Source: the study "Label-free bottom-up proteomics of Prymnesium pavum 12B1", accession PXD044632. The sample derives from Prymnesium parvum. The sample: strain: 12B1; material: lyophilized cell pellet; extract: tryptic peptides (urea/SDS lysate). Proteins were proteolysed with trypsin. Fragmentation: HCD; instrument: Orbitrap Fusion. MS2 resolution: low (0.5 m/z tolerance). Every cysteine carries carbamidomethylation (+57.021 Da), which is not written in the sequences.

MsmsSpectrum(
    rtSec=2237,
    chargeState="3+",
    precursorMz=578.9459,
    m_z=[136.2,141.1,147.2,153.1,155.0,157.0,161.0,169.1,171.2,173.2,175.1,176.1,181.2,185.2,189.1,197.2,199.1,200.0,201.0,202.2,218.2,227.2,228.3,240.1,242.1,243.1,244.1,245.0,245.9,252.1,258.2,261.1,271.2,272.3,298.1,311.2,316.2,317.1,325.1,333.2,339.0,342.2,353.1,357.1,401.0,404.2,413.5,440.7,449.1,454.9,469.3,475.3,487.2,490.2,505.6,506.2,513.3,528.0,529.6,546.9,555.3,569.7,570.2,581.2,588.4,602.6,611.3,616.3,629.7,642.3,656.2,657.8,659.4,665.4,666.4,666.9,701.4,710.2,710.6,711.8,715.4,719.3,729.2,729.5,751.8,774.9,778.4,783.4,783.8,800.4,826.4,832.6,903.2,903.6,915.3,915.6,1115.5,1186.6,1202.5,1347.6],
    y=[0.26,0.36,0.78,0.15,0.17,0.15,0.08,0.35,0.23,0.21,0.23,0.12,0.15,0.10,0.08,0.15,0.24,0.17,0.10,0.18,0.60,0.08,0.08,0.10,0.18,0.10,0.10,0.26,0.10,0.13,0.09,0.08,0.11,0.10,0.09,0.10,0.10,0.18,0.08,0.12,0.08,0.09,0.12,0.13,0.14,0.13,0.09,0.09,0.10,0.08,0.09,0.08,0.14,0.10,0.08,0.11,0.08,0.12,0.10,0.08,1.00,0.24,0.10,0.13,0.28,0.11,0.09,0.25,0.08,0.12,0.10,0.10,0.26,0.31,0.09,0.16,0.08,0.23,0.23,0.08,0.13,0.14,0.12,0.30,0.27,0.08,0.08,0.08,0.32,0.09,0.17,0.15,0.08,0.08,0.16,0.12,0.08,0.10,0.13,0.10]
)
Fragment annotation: 555.3: y16(3+), 147.2: y1, 218.2: y2, 141.1: a2, 169.1: b2, 783.8: y15(2+), 665.4: b13-18(2+), 588.4: y6, 616.3: y12(2+), 710.6: y14(2+), 317.1: y3, 666.9: y13(2+), 832.6: y16(2+), 316.2: b3, 1347.6: b13, 298.1: b3-18, 475.3: y5, 774.9: y15-18(2+), 903.6: y9
Candidates:
1. APM(ox)STGDREGELSAVAK | 99%
PTMs: oxidation on M3
Monoisotopic mass: 1733.8254 Da
Matched intensity: 35%
Source protein: PGG domain-containing protein (AB1Y20_016345, A0AB34ICH5)
Location: 14-30
Protein's organism: Prymnesium parvum
Order not shown by the fragments: G6-R8, E9-E11